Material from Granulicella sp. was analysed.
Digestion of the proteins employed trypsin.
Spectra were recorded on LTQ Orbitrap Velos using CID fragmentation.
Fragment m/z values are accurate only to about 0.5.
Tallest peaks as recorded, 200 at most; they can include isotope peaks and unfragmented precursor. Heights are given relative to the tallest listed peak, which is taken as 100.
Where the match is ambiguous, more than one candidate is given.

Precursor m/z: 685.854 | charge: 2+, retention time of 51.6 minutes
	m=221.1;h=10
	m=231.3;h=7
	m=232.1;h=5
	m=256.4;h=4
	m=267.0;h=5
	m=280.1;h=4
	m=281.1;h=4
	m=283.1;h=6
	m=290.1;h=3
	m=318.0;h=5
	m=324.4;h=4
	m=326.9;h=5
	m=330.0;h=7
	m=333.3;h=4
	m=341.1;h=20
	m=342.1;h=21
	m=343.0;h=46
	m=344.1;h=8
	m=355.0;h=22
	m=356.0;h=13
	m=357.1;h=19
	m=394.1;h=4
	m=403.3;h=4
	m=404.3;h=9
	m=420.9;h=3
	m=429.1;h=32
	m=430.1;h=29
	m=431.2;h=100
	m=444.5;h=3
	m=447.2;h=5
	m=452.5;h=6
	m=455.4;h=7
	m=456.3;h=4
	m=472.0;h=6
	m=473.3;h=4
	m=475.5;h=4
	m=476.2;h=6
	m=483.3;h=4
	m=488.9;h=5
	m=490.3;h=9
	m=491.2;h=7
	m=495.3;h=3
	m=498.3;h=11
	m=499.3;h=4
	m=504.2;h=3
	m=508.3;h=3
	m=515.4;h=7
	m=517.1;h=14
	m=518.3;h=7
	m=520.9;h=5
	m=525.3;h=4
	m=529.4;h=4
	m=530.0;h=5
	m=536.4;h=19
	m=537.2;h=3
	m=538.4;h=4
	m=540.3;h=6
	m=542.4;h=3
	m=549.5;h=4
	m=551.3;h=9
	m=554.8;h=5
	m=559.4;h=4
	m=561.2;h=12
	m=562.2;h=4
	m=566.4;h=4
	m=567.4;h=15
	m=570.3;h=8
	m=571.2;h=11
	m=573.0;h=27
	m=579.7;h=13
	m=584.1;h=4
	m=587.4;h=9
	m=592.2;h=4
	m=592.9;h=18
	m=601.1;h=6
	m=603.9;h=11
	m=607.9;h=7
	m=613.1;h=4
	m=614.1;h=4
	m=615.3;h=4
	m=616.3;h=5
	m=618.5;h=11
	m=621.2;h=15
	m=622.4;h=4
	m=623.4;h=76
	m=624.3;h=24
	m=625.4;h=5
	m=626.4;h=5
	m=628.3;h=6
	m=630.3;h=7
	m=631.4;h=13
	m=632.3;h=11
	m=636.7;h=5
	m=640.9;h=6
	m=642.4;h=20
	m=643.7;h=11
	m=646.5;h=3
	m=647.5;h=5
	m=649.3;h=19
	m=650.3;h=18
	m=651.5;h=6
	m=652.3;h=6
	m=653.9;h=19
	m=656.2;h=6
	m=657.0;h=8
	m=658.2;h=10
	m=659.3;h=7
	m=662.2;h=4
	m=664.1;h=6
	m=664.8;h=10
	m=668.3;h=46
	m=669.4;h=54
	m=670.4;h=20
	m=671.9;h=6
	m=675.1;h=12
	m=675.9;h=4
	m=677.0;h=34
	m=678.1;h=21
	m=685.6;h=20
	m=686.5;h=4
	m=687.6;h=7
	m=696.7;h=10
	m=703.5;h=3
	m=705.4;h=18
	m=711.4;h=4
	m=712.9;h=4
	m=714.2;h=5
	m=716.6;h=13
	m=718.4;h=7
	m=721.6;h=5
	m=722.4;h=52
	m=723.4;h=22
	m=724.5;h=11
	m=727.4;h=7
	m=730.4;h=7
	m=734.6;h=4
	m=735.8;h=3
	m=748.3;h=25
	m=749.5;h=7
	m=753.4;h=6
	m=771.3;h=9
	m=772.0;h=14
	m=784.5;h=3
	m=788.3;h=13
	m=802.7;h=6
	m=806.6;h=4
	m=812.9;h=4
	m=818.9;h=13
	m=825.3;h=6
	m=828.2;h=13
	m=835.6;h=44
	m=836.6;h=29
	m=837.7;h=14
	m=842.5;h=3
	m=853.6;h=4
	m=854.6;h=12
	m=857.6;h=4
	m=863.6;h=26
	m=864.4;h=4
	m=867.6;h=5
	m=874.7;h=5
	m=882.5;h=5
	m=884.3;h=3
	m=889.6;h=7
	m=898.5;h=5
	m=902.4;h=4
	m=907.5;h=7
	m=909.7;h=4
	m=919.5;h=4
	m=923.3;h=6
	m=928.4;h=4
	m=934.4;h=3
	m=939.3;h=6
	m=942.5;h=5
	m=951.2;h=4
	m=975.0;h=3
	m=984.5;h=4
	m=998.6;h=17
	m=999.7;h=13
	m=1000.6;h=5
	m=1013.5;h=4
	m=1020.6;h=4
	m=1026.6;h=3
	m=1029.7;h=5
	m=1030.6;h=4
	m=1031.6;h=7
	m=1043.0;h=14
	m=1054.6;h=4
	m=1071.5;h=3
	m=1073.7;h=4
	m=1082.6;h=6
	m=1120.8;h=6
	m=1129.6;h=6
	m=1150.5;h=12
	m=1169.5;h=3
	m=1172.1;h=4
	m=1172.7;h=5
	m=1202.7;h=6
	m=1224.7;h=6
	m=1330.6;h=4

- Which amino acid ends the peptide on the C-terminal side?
  K (lysine).

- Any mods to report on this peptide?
  None.

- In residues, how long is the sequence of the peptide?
  It contains 13 residues.

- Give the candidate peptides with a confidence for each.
  1. LGDSYIVGNTFGK: 99%

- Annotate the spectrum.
    508.3 a5
  536.4 b5
  537.2 b5 isotope
  566.4 y5
  623.4 y6
  624.3 y6 isotope
  631.4 b6-H2O
  649.3 b6
  677.0 parent-H2O++
  705.4 y7-NH3
  722.4 y7
  723.4 y7 isotope
  730.4 b7-H2O
  748.3 b7
  749.5 b7 isotope
  835.6 y8
  836.6 y8 isotope
  902.4 b9-NH3
  919.5 b9
  998.6 y9
  999.7 y9 isotope
  1020.6 b10
  1150.5 b11-NH3
  1224.7 b12